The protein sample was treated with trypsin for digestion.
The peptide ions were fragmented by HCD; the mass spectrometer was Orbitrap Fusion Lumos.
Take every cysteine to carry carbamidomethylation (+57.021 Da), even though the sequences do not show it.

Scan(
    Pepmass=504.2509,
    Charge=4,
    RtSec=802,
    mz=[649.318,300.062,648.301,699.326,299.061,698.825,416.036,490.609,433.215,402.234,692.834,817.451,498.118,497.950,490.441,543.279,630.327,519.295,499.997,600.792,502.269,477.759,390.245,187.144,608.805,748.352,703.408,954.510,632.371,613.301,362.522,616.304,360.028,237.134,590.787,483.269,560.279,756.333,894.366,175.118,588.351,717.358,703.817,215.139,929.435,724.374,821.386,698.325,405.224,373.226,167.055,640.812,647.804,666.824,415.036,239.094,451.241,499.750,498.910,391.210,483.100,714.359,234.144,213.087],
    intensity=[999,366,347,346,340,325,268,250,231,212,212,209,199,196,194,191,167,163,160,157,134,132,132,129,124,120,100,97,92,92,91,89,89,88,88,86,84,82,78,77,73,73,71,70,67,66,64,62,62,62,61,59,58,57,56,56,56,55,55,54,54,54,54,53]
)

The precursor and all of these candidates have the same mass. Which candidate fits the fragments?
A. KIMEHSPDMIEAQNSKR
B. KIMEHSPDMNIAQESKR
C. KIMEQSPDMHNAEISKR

C
b and y ion matches: 5 for A, 7 for B and 20 for C.

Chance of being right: 99%
Marked peaks: 175.118 (y1), 390.245 (y3), 632.371 (y5), 703.408 (y6), 817.451 (y7), 954.510 (y8), 477.759 (y8^2), 543.279 (y9^2), 362.522 (y9^3), 600.792 (y10^2), 649.318 (y11^2), 433.215 (y11^3), 692.834 (y12^2), 821.386 (y14^2), 373.226 (b3), 502.269 (b4), 630.327 (b5), 717.358 (b6), 929.435 (b8), 756.333 (b13^2), 640.812 (y11-NH3^2), 748.352 (y13-NH3^2), 613.301 (b5-NH3), 499.750 (precursor-H2O^4), 499.997 (precursor-NH3^4), 213.087 (int PD)